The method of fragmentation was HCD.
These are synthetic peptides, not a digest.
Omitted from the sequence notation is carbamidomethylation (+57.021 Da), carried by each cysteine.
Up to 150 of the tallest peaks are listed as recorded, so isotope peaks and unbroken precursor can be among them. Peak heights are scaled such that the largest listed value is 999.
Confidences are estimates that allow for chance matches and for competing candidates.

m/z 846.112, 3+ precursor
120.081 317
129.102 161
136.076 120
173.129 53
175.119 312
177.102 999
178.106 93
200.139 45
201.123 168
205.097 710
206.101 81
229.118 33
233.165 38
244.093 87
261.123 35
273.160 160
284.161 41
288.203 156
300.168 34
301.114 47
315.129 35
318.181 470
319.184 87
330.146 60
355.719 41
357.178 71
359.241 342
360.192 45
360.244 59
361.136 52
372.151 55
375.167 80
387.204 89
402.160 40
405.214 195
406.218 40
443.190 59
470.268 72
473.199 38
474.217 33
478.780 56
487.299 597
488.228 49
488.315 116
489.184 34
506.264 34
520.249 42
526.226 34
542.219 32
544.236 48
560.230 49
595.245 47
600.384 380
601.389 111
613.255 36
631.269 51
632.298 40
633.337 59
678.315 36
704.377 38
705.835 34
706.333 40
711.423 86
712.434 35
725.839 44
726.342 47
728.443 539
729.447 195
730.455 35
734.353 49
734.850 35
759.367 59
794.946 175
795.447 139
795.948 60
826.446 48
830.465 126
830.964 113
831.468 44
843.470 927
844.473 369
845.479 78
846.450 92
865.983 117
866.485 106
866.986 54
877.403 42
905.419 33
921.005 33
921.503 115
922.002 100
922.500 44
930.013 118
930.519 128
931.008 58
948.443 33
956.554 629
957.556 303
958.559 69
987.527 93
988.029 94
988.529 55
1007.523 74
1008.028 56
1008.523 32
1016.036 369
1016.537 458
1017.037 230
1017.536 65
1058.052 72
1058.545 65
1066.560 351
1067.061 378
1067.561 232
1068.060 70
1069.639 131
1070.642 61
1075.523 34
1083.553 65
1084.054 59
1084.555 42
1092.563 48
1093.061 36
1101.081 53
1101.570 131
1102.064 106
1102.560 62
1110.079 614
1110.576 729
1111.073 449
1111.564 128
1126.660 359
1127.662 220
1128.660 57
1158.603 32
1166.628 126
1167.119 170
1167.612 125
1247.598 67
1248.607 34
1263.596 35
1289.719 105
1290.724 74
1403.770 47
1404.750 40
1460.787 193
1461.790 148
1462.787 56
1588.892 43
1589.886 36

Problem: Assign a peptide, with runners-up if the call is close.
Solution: GFLSTGDQAAKGNYGLLDQIQALR (99%)

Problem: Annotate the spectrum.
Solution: immonium F = 120.08 | immonium Y = 136.08 | int LS-CO = 173.13 | y1 = 175.12 | a2 = 177.10 | a2 M+1 = 178.11 | int AK = 200.14 | int LS = 201.12 | b2 = 205.10 | b2 M+1 = 206.10 | int LD = 229.12 | int DQ = 244.09 | y2 = 288.20 | b3-H2O = 300.17 | int GDQ = 301.11 | int DQA = 315.13 | b3 = 318.18 | b3 M+1 = 319.18 | int LDQ = 357.18 | y3 = 359.24 | y3 M+1 = 360.24 | int STGD = 361.14 | int GDQA = 372.15 | b4-H2O = 387.20 | int TGDQ = 402.16 | b4 = 405.21 | b4 M+1 = 406.22 | y4-NH3 = 470.27 | y8^2 = 478.78 | y4 = 487.30 | b5 = 506.26 | y5 = 600.38 | y5 M+1 = 601.39 | b7 = 678.32 | b14^2 = 705.84 | b14^2 M+1 = 706.33 | y6-NH3 = 711.42 | b15-NH3^2 = 725.84 | b15-NH3^2 M+1 = 726.34 | y6 = 728.44 | y6 M+1 = 729.45 | y6 M+2 = 730.46 | b15^2 = 734.35 | b15^2 M+1 = 734.85 | y14^2 = 794.95 | y14^2 M+1 = 795.45 | y14^2 M+2 = 795.95 | y7-NH3 = 826.45 | y15^2 = 830.47 | y15^2 M+1 = 830.96 | y15^2 M+2 = 831.47 | y7 = 843.47 | y7 M+1 = 844.47 | y7 M+2 = 845.48 | y16^2 = 865.98 | y16^2 M+1 = 866.49 | y16^2 M+2 = 866.99 | b9 = 877.40 | y17-H2O^2 = 921.01 | y17-NH3^2 = 921.50 | y17-NH3^2 M+1 = 922.00 | y17-NH3^2 M+2 = 922.50 | y17^2 = 930.01 | y17^2 M+1 = 930.52 | b10 = 948.44 | y8 = 956.55 | y8 M+1 = 957.56 | y8 M+2 = 958.56 | y18^2 = 987.53 | y18^2 M+1 = 988.03 | y18^2 M+2 = 988.53 | y19-NH3^2 = 1007.52 | y19-NH3^2 M+1 = 1008.03 | y19-NH3^2 M+2 = 1008.52 | y19^2 = 1016.04 | y19^2 M+1 = 1016.54 | y19^2 M+2 = 1017.04 | y19^2 M+3 = 1017.54 | y20-NH3^2 = 1058.05 | y20-NH3^2 M+1 = 1058.55 | y20^2 = 1066.56 | y20^2 M+1 = 1067.06 | y20^2 M+2 = 1067.56 | y20^2 M+3 = 1068.06 | y9 = 1069.64 | y9 M+1 = 1070.64 | y21-H2O^2 = 1101.08 | y21-NH3^2 = 1101.57 | y21-NH3^2 M+1 = 1102.06 | y21-NH3^2 M+2 = 1102.56 | y21^2 = 1110.08 | y21^2 M+1 = 1110.58 | y21^2 M+2 = 1111.07 | y10 = 1126.66 | y10 M+1 = 1127.66 | y10 M+2 = 1128.66 | y22^2 = 1166.63 | b13 = 1247.60 | b13 M+1 = 1248.61 | y11 = 1289.72 | y11 M+1 = 1290.72 | y12 = 1403.77 | y13 = 1460.79 | y13 M+1 = 1461.79 | y13 M+2 = 1462.79 | y14 = 1588.89 | y14 M+1 = 1589.89

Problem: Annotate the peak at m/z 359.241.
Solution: The peak at m/z 359.241 is assigned to y3, which represents the last 3 residues (ALR), charge 1+.

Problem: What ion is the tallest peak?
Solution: The peak at m/z 177.102 is a2: the first 2 residues (GF), charge 1+, minus CO.